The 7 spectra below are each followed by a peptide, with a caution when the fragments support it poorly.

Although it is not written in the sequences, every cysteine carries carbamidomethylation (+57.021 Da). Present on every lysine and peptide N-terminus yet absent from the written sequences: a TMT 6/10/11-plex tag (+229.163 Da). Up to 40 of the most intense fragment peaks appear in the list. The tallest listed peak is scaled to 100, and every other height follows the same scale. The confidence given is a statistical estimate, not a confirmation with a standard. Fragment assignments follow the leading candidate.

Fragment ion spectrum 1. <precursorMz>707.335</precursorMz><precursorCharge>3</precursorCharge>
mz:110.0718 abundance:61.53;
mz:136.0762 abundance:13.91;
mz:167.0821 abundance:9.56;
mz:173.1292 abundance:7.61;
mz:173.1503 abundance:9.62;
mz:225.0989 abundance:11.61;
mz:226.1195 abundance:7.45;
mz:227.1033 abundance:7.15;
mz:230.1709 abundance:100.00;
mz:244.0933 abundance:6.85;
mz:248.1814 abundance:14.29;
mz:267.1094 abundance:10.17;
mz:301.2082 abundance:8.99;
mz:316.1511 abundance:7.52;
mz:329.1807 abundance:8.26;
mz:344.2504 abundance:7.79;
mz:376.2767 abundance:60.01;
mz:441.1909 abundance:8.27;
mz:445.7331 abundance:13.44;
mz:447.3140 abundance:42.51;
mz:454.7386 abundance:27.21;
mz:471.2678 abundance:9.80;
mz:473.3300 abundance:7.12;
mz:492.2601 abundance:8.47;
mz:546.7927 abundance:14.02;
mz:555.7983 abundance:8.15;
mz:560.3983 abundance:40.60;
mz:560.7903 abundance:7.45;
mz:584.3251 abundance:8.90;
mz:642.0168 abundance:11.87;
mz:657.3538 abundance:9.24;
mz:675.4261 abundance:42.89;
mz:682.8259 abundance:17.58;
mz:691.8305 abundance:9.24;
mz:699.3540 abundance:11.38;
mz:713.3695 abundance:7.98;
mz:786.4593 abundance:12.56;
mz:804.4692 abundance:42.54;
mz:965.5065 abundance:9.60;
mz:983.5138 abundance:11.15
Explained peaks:
- 376.2767: y1+
- 447.3140: y2+
- 560.3983: y3+
- 675.4261: y4+
- 804.4692: y5+
- 471.2678: y6++
- 786.4593: y5-H2O+
- 657.3538: b4-H3PO4+
- 329.1807: b4-H3PO4++
- 441.1909: b6-H3PO4++
- 225.0989: SH internal
- 267.1094: HE internal
- 110.0718: immonium H
- 230.1709: whole tag
Top candidate: RS(+79.97)SDGS(+79.97)LSHEDLAK
Certainty: low
Other contenders: RSS(+79.97)DGS(+79.97)LSHEDLAK (low); RS(+79.97)SDGSLS(+79.97)HEDLAK (very low); RSS(+79.97)DGSLS(+79.97)HEDLAK (very low)

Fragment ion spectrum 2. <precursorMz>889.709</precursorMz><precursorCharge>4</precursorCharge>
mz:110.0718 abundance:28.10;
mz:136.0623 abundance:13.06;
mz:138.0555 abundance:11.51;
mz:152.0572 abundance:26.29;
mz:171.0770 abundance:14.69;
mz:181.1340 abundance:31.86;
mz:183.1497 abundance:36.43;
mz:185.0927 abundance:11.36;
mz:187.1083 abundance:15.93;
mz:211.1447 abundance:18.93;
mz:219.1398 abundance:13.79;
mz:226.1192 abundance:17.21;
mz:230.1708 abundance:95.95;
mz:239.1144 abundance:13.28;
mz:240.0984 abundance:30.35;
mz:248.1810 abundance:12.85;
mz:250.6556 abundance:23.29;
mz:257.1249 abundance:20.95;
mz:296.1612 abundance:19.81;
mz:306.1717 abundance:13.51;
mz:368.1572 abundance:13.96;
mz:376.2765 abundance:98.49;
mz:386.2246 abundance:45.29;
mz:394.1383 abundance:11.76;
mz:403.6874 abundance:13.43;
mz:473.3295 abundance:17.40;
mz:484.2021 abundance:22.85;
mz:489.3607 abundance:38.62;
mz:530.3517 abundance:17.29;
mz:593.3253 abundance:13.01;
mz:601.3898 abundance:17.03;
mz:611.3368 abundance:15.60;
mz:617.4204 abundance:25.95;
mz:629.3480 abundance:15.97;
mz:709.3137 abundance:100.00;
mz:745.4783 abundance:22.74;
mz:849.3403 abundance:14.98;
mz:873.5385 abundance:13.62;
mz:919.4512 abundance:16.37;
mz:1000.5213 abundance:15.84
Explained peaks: no ion series assigned
Top candidate: unknown

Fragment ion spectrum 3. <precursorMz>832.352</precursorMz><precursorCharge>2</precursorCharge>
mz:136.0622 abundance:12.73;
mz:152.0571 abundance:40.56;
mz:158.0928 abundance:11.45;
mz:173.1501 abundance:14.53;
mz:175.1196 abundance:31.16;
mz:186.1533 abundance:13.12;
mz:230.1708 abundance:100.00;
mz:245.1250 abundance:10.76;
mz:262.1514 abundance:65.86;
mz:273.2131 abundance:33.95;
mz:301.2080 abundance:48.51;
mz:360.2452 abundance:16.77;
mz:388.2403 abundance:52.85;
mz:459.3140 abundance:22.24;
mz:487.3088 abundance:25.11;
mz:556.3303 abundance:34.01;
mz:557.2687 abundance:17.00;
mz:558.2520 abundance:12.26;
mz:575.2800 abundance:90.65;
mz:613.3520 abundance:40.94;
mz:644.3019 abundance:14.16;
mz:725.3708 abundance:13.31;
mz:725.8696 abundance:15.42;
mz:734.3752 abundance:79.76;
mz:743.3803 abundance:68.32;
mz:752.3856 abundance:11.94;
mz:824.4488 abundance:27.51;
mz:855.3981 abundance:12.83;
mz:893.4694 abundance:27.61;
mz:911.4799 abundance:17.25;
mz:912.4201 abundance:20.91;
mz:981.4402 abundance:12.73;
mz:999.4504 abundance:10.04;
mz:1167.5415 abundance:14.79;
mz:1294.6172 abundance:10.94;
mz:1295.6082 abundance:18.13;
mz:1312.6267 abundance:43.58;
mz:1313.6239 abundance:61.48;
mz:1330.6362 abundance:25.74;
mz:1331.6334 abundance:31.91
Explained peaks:
- 175.1196: y1+
- 262.1514: y2+
- 575.2800: y5+
- 301.2080: b1+
- 388.2403: b2+
- 487.3088: b3+
- 158.0928: y1-NH3+
- 245.1250: y2-NH3+
- 557.2687: y5-H2O+
- 558.2520: y5-NH3+
- 644.3019: y6-H3PO4+
- 855.3981: y8-H3PO4+
- 912.4201: y9-H3PO4+
- 556.3303: b4-H3PO4+
- 613.3520: b5-H3PO4+
- 824.4488: b7-H3PO4+
- 273.2131: a1+
- 360.2452: a2+
- 459.3140: a3+
- 230.1708: whole tag
Top candidate: ASVS(+79.97)GPNS(+79.97)PSESR
Certainty: high
Other contenders: ASVS(+79.97)GPNSPS(+79.97)ESR (very low)
Mods: phosphorylation on S4 and phosphorylation on S8
Elemental formula: C58[13C]4H105N18[15N]O30P2
Monoisotopic mass: 1662.6855 Da
From protein: Probable E3 ubiquitin-protein ligase MID2 (Mid2, Q9QUS6)
Order not shown by the fragments: S4-S8, P9-E11

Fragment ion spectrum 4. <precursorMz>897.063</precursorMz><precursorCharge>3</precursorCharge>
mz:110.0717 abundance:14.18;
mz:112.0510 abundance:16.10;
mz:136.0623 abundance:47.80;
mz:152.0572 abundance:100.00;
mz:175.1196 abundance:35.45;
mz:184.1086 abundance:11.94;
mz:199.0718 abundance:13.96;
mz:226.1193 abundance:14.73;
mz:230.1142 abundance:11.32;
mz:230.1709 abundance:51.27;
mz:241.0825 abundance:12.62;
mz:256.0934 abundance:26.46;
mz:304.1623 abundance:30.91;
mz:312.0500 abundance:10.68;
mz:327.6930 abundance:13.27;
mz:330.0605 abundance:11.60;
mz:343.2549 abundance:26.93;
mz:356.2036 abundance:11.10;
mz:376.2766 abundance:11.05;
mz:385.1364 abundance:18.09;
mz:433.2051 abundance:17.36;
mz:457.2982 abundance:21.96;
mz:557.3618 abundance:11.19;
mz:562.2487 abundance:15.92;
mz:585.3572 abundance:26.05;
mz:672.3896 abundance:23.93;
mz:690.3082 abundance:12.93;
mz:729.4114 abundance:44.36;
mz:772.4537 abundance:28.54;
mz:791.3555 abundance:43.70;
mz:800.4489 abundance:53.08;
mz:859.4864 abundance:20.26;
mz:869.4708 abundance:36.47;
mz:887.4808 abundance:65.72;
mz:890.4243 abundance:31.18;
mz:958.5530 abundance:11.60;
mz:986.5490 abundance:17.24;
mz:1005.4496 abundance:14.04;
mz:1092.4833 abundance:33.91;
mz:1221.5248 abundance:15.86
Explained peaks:
- 175.1196: y1+
- 304.1623: y2+
- 433.2051: y3+
- 562.2487: y4+
- 690.3082: y5+
- 791.3555: y6+
- 890.4243: y7+
- 1005.4496: y8+
- 1092.4833: y9+
- 1221.5248: y10+
- 343.2549: b1+
- 457.2982: b2+
- 585.3572: b3+
- 672.3896: b4+
- 729.4114: b5+
- 800.4489: b6+
- 887.4808: b7+
- 986.5490: b8+
- 869.4708: b7-H2O+
- 557.3618: a3+
- 772.4537: a6+
- 859.4864: a7+
- 958.5530: a8+
- 230.1142: TQ internal
- 230.1709: whole tag
Top candidate: LNQSGASVGT(+79.97)DEESDVTQEEER
Certainty: high
Mods: phosphorylation on T10
Elemental formula: C101[13C]4H171N29[15N]O50P
Monoisotopic mass: 2688.1602 Da
From protein: E3 SUMO-protein ligase RanBP2 (Ranbp2, Q9ERU9)
Order not shown by the fragments: G9-E12

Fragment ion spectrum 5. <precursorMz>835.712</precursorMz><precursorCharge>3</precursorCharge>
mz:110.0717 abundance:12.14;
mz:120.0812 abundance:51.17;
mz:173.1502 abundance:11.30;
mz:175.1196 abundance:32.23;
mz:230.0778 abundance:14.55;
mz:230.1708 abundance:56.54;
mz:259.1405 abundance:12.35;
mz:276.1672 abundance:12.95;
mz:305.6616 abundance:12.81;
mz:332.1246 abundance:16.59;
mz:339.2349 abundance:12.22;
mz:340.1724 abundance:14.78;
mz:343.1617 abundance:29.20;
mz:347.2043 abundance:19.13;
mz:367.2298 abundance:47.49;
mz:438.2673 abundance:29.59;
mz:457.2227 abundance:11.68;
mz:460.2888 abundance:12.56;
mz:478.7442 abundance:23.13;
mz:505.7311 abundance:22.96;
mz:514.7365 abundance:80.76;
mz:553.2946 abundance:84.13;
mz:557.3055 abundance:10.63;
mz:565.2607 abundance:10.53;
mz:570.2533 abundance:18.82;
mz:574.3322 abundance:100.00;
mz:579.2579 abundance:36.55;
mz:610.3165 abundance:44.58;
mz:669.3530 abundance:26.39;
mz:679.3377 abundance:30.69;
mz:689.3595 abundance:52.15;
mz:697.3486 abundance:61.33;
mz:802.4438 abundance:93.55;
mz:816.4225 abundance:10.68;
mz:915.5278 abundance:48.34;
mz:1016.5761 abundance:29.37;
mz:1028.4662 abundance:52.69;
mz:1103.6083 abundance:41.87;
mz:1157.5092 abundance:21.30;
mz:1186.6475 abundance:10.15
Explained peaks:
- 175.1196: y1+
- 276.1672: y2+
- 347.2043: y3+
- 460.2888: y4+
- 574.3322: y5+
- 689.3595: y6+
- 802.4438: y7+
- 915.5278: y8+
- 1016.5761: y9+
- 1103.6083: y10+
- 367.2298: b1+
- 438.2673: b2+
- 553.2946: b3+
- 610.3165: b4+
- 305.6616: b4++
- 697.3486: b5+
- 259.1405: y2-NH3+
- 557.3055: y5-NH3+
- 1186.6475: y11-CH4SO+
- 679.3377: b5-H2O+
- 340.1724: b5-H2O++
- 457.2227: b7-H3PO4++
- 1028.4662: b8-H3PO4+
- 514.7365: b8-H3PO4++
- 1157.5092: b9-H3PO4+
- 579.2579: b9-H3PO4++
- 339.2349: a1+
- 669.3530: a5+
- 230.0778: DN internal
- 343.1617: LDN internal
- 110.0717: immonium H
- 120.0812: immonium F
- 230.1708: whole tag
Top candidate: HADGSFS(+79.97)DEM(+15.99)STILDNLATR
Certainty: moderate
Other contenders: HADGS(+79.97)FSDEM(+15.99)STILDNLATR (very low)
From protein: Pro-glucagon (Gcg, P55095)

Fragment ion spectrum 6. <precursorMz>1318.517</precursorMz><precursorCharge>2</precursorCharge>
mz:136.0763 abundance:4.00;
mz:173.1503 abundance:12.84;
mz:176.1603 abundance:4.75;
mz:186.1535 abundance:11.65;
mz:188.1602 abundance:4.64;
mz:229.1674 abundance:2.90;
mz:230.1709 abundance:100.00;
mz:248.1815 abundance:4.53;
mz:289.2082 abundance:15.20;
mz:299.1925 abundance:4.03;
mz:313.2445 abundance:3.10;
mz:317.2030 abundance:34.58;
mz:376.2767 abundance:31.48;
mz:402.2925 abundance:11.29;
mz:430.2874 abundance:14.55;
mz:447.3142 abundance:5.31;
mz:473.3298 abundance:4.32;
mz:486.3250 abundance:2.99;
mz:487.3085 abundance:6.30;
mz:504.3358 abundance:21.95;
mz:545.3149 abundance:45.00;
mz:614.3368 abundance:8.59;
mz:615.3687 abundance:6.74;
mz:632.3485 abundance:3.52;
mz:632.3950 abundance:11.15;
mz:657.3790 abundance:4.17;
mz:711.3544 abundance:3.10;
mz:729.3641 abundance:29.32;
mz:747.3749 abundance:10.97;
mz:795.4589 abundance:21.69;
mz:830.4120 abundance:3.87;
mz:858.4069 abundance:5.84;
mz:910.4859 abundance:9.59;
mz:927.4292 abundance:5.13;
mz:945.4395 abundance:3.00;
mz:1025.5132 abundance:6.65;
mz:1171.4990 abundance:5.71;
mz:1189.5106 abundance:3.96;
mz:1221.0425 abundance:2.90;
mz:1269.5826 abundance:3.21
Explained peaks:
- 376.2767: y1+
- 504.3358: y2+
- 632.3950: y3+
- 795.4589: y4+
- 910.4859: y5+
- 1025.5132: y6+
- 1269.5826: y8+
- 317.2030: b1+
- 430.2874: b2+
- 545.3149: b3+
- 486.3250: y2-H2O+
- 487.3085: y2-NH3+
- 615.3687: y3-NH3+
- 614.3368: b4-H3PO4+
- 729.3641: b5-H3PO4+
- 858.4069: b6-H3PO4+
- 289.2082: a1+
- 402.2925: a2+
- 136.0763: immonium Y
- 230.1709: whole tag
Top candidate: SLDS(+79.97)DES(+79.97)EDEDDDYQQK
Certainty: very high
Mods: phosphorylation on S4 and phosphorylation on S7
Elemental formula: C95[13C]8H158N22[15N]2O52P2
Monoisotopic mass: 2635.0141 Da
From protein: 28 kDa heat- and acid-stable phosphoprotein (Pdap1, Q3UHX2)
Order not shown by the fragments: S4-D9, E10-D11

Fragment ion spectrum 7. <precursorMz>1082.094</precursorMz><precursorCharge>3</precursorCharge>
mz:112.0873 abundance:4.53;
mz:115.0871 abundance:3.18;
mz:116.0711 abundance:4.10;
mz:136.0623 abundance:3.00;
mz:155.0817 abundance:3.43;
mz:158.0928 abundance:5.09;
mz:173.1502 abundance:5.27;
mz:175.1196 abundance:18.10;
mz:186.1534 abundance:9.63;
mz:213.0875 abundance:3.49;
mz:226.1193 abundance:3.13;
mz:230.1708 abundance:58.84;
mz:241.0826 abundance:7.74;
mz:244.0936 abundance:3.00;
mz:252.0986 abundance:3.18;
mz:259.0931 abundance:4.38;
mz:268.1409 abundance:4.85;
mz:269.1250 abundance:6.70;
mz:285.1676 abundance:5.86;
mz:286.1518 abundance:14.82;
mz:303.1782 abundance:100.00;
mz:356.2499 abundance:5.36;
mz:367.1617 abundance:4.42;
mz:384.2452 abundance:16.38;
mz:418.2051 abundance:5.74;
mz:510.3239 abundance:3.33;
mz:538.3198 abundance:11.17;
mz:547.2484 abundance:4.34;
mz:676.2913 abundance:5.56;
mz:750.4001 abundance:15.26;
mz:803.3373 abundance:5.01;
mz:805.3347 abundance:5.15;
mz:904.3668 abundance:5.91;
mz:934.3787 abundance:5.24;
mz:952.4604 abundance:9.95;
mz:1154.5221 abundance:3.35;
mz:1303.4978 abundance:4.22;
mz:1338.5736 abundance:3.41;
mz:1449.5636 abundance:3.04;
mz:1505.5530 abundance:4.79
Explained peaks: no ion series assigned
Top candidate: none found

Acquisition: In terms of species, the sample is from Mus musculus. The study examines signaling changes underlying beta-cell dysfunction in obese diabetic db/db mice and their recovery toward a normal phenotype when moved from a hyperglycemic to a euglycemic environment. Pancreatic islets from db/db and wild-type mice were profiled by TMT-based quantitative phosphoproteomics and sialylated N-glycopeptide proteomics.